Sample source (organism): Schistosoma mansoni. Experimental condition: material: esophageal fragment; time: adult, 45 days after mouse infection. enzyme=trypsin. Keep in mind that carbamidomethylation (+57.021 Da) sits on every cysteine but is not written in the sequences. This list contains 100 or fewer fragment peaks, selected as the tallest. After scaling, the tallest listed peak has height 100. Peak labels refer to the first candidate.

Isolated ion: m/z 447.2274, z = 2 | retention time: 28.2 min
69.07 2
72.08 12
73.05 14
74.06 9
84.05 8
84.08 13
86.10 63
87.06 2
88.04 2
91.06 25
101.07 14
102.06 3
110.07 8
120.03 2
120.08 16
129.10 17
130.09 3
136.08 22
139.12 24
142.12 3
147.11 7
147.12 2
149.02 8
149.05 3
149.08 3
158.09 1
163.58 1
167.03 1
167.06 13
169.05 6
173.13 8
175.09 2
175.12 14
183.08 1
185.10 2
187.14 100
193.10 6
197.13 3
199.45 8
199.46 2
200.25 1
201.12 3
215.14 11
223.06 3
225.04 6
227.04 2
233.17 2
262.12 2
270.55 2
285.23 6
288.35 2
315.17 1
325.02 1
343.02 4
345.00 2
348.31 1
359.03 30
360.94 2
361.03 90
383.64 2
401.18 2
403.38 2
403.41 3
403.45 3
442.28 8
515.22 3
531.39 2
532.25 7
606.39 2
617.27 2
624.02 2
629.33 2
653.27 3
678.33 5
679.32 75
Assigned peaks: {"y1": 175.12, "y4": 532.25, "y5": 679.32, "b2": 215.14, "y1-NH3": 158.09, "y3-NH3": 401.18, "y4-NH3": 515.22, "b2-H2O": 197.13, "a1": 74.06, "a2": 187.14, "internal FN": 262.12, "immonium E-H2O": 84.05, "immonium L/I": 86.10, "immonium N": 87.06, "immonium E": 102.06, "immonium F": 120.08}
First choice: TIFNNER, 75% or anything else, 25%